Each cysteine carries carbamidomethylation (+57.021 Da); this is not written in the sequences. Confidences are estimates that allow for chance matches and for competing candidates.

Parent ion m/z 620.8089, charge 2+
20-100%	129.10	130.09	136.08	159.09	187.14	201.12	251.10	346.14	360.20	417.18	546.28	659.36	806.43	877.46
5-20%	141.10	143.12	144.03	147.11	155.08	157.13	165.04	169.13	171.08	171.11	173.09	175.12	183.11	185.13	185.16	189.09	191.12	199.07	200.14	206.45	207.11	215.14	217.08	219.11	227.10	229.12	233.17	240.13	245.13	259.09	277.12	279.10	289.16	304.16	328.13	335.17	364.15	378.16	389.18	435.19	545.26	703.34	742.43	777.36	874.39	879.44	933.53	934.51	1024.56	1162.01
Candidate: ESFAFLWAGGR, probability 99%
PTMs: none; Molecular formula: C59H81N15O15; Share of listed intensity explained: 48%; Bonds covered: 8 of 10; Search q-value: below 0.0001; Measured neutral mass: 1239.603 Da
Fragment matches: 546.28 is y5, 806.43 is y7, 659.36 is y6, 360.20 is y4, 346.14 is b3-H2O, 417.18 is b4-H2O, 877.46 is y8, 159.09 is imm W, 199.07 is b2-H2O, 217.08 is b2, 175.12 is y1, 435.19 is b4, 219.11 is internal-FA, 364.15 is b3, 289.16 is y3, 191.12 is internal-FA-CO, 189.09 is a2

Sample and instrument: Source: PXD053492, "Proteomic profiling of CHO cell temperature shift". organism=Cricetulus griseus. The sample: strain: CHO-K1 (monoclonal antibody producing); material: cells; medium: SFM-II; treatment: temperature shift to 31 °C. The sample was digested using trypsin. The spectra come from Orbitrap Eclipse, and fragmentation was by HCD.